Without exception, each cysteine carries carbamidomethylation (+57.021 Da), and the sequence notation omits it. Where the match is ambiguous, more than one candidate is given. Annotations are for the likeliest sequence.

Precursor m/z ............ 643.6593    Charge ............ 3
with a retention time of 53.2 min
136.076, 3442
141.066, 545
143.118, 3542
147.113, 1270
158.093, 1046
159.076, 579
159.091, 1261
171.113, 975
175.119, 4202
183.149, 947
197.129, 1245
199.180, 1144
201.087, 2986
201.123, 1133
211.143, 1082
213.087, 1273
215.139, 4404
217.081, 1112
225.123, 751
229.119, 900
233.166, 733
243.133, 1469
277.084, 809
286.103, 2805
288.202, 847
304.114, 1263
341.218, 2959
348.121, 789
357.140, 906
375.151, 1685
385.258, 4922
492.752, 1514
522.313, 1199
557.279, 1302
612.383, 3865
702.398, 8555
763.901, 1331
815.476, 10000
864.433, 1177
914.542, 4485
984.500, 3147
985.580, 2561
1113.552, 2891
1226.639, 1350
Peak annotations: 385.258: y3, 215.139: a2, 175.119: y1, 984.500: y8, 1113.552: y9, 492.752: y8^2+, 243.133: b2, 1226.639: y10, 557.279: y9^2+, 522.313: y4, 158.093: y1-NH3, 288.202: y2, 348.121: internal-AEM(ox), 225.123: b2-H2O
Match: ELAEM(ox)LLESFNNHPLR
Probability: 99%
Elemental formula: C84H133N23O27S
Calculated mass: 1927.9462 Da
Matched intensity: 31%
Backbone bonds with an ion: 8 of 15
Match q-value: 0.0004
Neutral mass: 1927.956 Da
Residues the ladder does not order: E1-L2, A3-L6, S9-N12

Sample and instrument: Proteolytic enzyme: trypsin. Tandem mass spectra were obtained on Q Exactive HF by means of HCD fragmentation.